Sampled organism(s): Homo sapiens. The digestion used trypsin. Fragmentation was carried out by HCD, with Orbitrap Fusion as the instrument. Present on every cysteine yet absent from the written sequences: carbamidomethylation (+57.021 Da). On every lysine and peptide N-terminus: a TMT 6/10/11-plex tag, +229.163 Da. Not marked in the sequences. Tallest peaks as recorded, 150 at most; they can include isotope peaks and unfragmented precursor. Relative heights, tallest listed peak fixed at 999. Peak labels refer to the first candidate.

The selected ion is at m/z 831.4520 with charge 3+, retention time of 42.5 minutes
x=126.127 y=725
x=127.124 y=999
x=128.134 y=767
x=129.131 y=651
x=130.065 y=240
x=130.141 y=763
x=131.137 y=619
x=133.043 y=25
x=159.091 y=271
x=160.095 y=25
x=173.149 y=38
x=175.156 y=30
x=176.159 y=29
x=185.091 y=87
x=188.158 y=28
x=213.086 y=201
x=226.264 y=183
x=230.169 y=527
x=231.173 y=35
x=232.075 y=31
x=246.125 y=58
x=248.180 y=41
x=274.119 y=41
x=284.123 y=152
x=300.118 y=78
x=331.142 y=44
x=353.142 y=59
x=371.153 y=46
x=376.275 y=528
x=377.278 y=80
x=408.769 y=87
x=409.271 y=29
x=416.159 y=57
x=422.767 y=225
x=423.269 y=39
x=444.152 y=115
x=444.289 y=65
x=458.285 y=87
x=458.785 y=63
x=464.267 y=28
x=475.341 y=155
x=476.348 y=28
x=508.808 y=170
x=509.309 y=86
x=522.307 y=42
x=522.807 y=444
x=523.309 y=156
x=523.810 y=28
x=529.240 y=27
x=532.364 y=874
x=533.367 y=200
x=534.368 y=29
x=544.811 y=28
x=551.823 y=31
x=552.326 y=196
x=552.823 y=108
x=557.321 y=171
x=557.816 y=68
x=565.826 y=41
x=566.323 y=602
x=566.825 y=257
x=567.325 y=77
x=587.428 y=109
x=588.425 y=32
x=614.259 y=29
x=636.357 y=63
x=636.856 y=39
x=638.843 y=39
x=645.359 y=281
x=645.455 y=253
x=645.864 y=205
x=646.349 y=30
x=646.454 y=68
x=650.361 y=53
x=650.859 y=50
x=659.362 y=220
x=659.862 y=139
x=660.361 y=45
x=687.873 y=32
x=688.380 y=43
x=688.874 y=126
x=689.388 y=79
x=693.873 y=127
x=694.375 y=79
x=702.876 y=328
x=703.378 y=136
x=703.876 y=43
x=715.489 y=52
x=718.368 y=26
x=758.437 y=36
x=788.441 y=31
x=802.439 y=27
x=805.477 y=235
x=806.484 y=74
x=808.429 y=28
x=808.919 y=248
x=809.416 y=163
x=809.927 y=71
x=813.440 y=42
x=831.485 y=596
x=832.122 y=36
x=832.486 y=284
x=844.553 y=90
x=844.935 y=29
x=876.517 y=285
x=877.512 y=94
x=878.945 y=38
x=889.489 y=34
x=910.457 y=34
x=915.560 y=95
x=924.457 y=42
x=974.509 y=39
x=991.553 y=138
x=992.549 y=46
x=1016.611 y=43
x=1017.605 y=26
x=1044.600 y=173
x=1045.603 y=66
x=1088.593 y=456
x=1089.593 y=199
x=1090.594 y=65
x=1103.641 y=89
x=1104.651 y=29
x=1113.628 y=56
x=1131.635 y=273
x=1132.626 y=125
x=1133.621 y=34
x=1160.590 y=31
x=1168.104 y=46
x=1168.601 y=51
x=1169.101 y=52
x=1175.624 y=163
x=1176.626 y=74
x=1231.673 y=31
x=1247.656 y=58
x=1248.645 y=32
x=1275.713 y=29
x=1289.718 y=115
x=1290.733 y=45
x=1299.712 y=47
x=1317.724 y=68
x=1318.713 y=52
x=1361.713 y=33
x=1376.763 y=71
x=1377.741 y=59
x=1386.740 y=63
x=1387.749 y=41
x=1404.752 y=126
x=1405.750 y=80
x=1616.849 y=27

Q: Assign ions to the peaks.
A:
- y1, 376.275
- y2, 475.341
- y3, 532.364
- y4, 645.455
- y5, 805.477
- y6, 876.517
- y7, 991.553
- y8, 1088.593
- y9, 1175.624
- y10, 1361.713
- b1, 587.428
- b2, 715.489
- b3++, 422.767
- b4, 915.560
- b4++, 458.285
- b5, 1044.600
- b5++, 522.807
- b6, 1131.635
- b6++, 566.323
- b7, 1317.724
- b7++, 659.362
- b8, 1404.752
- b8++, 702.876
- b10, 1616.849
- b10++, 808.919
- b12++, 924.457
- y5-NH3, 788.441
- y7-NH3, 974.509
- b6-H2O, 1113.628
- b6-H2O++, 557.321
- b7-H2O, 1299.712
- b7-H2O++, 650.361
- b8-H2O, 1386.740
- b8-H2O++, 693.873
- a5, 1016.611
- a6, 1103.641
- a7, 1289.718
- int. SP, 185.091
- int. PD, 213.086
- int. AC, 232.075
- int. SW-CO, 246.125
- int. SW, 274.119
- int. PDA, 284.123
- int. SPD, 300.118
- int. CLG, 331.142
- int. SPDA, 371.153
- int. PDAC, 444.152
- int. PDACLG, 614.259
- C(cam) immonium, 133.043
- W immonium, 159.091
- whole tag, 230.169
- reporter, 126.127
- reporter, 127.124
- reporter, 128.134
- reporter, 129.131
- reporter, 130.141
- reporter, 131.137
- W immonium isotope, 160.095
- whole tag isotope, 231.173
- y1 isotope, 377.278
- b3++ isotope, 423.269
- b4++ isotope, 458.785
- y2 isotope, 476.348
- b5++ isotope, 523.309
- b5++ 2nd isotope, 523.810
- y3 isotope, 533.367
- y3 2nd isotope, 534.368
- b6++ isotope, 566.825
- b6++ 2nd isotope, 567.325
- y4 isotope, 646.454
- b7-H2O++ isotope, 650.859
- b7++ isotope, 659.862
- b7++ 2nd isotope, 660.361
- b8-H2O++ isotope, 694.375
- b8++ isotope, 703.378
- b8++ 2nd isotope, 703.876
- y5 isotope, 806.484
- b10++ isotope, 809.416
- y7 isotope, 992.549
- b5 isotope, 1045.603
- y8 isotope, 1089.593
- y8 2nd isotope, 1090.594
- a6 isotope, 1104.651
- y9 isotope, 1176.626
- a7 isotope, 1290.733
- b8-H2O isotope, 1387.749
- b8 isotope, 1405.750

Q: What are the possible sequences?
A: {"KQEAESWSPDACLGVK": "99%"}

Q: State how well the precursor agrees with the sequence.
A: From the calculated m/z, 831.4523, an error of -0.3 ppm follows.

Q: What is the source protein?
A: Rab5 GDP/GTP exchange factor (RABGEF1, Q9UJ41), residues 393 to 408.

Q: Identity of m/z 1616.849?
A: m/z 1616.849, ion b10, the first 10 residues (KQEAESWSPD), charge 1+.